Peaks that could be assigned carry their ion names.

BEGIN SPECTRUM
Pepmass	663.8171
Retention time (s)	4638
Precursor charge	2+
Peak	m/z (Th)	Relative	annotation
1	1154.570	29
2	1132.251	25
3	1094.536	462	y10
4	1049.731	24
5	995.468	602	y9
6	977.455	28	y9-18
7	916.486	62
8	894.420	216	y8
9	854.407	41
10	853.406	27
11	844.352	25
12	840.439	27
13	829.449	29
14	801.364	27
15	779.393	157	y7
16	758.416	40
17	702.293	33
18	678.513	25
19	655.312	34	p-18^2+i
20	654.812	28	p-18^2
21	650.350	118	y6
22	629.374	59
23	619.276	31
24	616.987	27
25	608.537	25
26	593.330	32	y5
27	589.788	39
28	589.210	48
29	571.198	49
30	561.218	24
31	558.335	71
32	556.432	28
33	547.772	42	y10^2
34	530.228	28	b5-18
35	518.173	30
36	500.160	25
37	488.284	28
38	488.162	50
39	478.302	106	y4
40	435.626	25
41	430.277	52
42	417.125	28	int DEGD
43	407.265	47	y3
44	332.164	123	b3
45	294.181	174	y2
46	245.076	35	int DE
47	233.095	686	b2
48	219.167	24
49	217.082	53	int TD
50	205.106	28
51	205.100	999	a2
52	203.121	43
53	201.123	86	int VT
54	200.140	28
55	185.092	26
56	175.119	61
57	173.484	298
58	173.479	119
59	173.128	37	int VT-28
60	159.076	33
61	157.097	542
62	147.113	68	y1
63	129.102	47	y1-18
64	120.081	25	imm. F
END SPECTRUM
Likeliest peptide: TMVTDEGDAIFK 99%
Modifications: none; Chemical formula: C57H91N13O21S; Calculated mass: 1325.6173 Da; Precursor error: +1.8 ppm; Matched intensity: 66%; Cleavages seen: 10 of 11; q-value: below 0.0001; Protein match: S1 motif domain-containing protein (CHLRE_12g490000v5, A0A2K3D261); Position in protein: 148-159; Neutral mass: 1325.620 Da

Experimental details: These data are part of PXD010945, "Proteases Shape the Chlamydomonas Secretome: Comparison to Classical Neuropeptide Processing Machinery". The biological material was derived from Chlamydomonas reinhardtii. Recorded for this sample: material: soluble secretome of mating gametes; extract: SDS-PAGE gel slice, tryptic digest. The proteins were cleaved with trypsin. Fragment spectra were generated by HCD and measured on Orbitrap Fusion.